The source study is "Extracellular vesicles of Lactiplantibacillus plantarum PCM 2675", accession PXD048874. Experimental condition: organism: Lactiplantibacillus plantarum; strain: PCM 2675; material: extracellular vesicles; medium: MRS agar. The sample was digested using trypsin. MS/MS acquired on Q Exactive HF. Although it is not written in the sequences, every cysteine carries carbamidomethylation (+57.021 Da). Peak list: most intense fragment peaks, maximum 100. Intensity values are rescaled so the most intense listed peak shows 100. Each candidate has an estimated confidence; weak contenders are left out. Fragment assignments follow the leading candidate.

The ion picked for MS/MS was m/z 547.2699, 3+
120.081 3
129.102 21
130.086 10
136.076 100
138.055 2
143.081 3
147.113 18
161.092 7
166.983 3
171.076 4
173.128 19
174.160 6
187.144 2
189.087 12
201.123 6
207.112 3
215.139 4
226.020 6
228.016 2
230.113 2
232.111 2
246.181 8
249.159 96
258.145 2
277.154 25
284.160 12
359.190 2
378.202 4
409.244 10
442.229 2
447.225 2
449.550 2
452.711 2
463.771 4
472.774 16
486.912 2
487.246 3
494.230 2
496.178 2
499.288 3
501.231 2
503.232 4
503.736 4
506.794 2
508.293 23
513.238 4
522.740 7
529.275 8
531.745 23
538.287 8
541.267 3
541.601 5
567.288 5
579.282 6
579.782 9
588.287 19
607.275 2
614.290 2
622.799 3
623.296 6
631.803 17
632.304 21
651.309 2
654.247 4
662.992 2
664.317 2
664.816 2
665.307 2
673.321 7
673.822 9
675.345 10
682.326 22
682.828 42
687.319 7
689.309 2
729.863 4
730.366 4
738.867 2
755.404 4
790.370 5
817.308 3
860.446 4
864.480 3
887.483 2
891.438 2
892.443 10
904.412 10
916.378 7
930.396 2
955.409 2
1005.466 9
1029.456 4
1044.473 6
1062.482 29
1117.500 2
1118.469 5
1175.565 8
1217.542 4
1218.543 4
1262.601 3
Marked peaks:
- 147.113: y1
- 246.181: y2
- 409.244: y3
- 538.287: y4
- 675.345: y5
- 790.370: y6
- 904.412: y7
- 452.711: y7 2+
- 1005.466: y8
- 503.232: y8 2+
- 1062.482: y9
- 531.745: y9 2+
- 1175.565: y10
- 588.287: y10 2+
- 1262.601: y11
- 631.803: y11 2+
- 682.326: y12 2+
- 738.867: y13 2+
- 277.154: b2
- 378.202: b3
- 129.102: y1-H2O
- 130.086: y1-NH3
- 494.230: y8-H2O 2+
- 1044.473: y9-H2O
- 522.740: y9-H2O 2+
- 579.282: y10-H2O 2+
- 622.799: y11-H2O 2+
- 673.321: y12-H2O 2+
- 729.863: y13-H2O 2+
- 447.225: b4-H2O
- 607.275: b11-H2O 2+
- 249.159: a2
- 541.267: p-H2O 3+
- 161.092: internal TS-CO
- 171.076: internal TS-H2O
- 173.128: internal SL-CO
- 187.144: internal LT-CO
- 189.087: internal TS
- 201.123: internal SL
- 215.139: internal LT
- 258.145: internal SLG
- 359.190: internal TSLG
- 496.178: internal NDHE
- 136.076: Y immonium
- 503.736: y8 2+ iso1
- 541.601: p-H2O 3+ iso1
- 632.304: y11 2+ iso1
- 673.822: y12-H2O 2+ iso1
- 730.366: y13-H2O 2+ iso1
Rank 1: YLTSLGTNDHEYVK
Assignment confidence: confident, 99%
Elemental formula: C73H110N18O25; Error: -0.7 ppm; Backbone bonds with an ion: 13 of 13; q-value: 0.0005; Measured neutral mass: 1638.788 Da; Residues the ladder does not order: none